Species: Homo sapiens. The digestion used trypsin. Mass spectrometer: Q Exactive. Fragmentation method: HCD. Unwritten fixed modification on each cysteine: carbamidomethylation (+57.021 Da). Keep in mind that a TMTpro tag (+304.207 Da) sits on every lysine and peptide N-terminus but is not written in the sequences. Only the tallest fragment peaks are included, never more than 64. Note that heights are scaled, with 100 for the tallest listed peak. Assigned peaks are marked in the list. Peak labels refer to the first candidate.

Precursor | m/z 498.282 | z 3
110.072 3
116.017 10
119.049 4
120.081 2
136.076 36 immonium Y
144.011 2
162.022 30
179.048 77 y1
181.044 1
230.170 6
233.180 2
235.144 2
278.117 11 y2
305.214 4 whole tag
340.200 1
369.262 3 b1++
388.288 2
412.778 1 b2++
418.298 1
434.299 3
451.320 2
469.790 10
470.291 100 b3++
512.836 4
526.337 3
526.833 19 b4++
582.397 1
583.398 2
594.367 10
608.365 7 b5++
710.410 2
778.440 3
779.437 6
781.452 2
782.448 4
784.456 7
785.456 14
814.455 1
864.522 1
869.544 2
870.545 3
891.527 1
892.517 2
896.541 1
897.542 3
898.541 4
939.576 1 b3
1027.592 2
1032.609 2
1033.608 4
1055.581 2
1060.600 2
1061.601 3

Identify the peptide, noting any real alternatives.
KSDIYVC
Conf.: very high

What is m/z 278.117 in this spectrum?
Ion y2 is the peak at m/z 278.117: the last 2 residues (VC), charge 1+.

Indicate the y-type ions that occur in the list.
y1 and y2.

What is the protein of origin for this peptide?
Rab GDP dissociation inhibitor alpha (GDI1, P31150), residues 329 to 335; it is shared, with other genes numbering 1.

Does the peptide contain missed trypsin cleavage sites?
Missed sites: 1, after K1.